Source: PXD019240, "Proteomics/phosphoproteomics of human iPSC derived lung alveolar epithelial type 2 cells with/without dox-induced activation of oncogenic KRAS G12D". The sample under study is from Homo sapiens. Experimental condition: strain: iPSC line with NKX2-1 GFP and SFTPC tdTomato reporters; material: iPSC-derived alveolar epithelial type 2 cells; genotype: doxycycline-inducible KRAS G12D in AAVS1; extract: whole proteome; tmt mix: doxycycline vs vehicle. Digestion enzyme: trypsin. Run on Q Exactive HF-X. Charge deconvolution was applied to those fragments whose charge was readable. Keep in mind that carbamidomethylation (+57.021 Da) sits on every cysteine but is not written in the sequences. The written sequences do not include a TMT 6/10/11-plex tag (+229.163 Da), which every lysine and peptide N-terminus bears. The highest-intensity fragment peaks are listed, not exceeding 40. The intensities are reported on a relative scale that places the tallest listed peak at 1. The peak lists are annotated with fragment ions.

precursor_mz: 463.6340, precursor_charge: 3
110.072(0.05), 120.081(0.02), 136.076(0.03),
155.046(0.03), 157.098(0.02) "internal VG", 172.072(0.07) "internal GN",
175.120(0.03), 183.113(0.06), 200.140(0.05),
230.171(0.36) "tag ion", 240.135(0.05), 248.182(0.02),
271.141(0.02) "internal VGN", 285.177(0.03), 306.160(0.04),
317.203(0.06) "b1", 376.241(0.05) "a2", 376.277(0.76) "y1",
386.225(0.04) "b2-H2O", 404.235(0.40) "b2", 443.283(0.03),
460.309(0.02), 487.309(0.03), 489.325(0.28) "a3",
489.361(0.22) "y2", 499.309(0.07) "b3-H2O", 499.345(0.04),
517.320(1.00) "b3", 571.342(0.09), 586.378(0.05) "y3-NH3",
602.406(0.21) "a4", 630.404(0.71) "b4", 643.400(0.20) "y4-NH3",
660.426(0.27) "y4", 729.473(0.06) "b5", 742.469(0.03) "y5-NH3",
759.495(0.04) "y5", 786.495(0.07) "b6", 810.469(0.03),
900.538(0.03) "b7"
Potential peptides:
* SSLLVGNLK	very strong
Mods: only the fixed ones | Elemental formula: C57[13C]8H115N13[15N]2O17 | Precursor mass error: -0.2 ppm | From protein: Polyhomeotic-like protein 2 (PHC2, Q8IXK0) | Residues: 590-598 | Organism: Homo sapiens | Precursor neutral mass: 1387.880 Da